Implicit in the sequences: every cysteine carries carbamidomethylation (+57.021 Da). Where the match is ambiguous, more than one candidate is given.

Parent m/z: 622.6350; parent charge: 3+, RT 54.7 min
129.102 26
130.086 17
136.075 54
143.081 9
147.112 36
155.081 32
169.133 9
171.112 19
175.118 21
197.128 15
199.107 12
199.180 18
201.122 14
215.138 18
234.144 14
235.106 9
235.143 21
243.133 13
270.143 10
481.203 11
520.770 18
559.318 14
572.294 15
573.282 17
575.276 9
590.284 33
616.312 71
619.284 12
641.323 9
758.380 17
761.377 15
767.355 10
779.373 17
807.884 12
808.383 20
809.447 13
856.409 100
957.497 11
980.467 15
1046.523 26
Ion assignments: 175.118 [y1 +R] | 758.380 [y6] | 616.312 [y10 2+] | 779.373 [y13 2+ +PND] | 807.884 [y14 2+ +G] | 856.409 [y15 2+ +P] | 155.081 [b2 +GP] | 481.203 [int. PGPND] | 136.075 [immonium Y] | 808.383 [y14 2+ iso1]
Proposed peptides: {"GPPGPNDPYGRPPPYER": "good, 90%"}
Error: -1.3 ppm; Matched intensity: 43%; Protein's organism: Sparus aurata

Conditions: Source organism: Sparus aurata. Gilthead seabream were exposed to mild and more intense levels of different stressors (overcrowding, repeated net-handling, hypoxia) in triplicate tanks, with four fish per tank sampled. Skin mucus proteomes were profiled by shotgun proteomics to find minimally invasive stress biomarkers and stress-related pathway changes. Sample conditions: material: skin mucus; treatment: hypoxia. The enzyme used for digestion was trypsin. Spectrometer: Q Exactive.